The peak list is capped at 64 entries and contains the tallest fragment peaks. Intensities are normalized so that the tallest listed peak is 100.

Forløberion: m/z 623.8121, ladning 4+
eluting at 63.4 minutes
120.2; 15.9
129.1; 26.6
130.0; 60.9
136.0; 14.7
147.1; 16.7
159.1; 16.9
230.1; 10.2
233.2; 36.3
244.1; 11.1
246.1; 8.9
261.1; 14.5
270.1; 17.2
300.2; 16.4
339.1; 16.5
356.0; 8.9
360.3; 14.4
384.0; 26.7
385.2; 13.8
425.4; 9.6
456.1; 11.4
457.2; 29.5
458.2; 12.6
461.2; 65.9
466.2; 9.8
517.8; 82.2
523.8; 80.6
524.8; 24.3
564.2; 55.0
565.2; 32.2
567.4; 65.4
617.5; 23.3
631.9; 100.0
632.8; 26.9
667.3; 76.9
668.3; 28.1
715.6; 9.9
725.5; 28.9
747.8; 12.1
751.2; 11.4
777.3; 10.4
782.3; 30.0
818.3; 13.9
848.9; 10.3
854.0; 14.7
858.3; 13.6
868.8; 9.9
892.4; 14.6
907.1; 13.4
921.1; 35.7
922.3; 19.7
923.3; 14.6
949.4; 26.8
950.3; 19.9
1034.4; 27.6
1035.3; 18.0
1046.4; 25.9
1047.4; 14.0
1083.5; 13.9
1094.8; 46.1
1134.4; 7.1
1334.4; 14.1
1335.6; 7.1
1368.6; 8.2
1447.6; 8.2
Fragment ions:
y1-H2O 129.1
y1-NH3 130.0
y1 147.1
a2 159.1
y2 246.1
y3 360.3
b8^2 461.2
b9^2 517.8
y10^2 523.8
y5 564.2
b10^2 567.4
b11^2 631.9
b12^2 667.3
y7 777.3
b16^2 858.3
y8 892.4
y9 949.4
y9 M+1 950.3
b9 1034.4
b9 M+1 1035.3
y10 1046.4
y10 M+1 1047.4
Likeliest peptide: SVEMHHEALVEALPGDNVGFNVK (prob. 99%)
PTMs: none; Chemical formula: C109H170N30O35S; Calculated monoisotopic mass: 2491.2166 Da; Precursor mass error: +1.1 ppm; Matched intensity: 53%; Bonds covered: 13 of 22; Taxon: Xenopus laevis; Precursor neutral mass: 2491.219 Da; Order not shown by the fragments: S1-A8, N17-V18, G19-F20

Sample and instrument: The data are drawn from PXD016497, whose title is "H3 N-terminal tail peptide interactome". The sample was prepared from Xenopus laevis. Sample details: material: egg extract; extract: biotinylated H3.3 N-terminal tail peptide pull-down, streptavidin beads. Protease for the digest: trypsin. Note that the data were acquired on Orbitrap Fusion with HCD fragmentation. The fragment scans are low resolution (about ±0.5 m/z).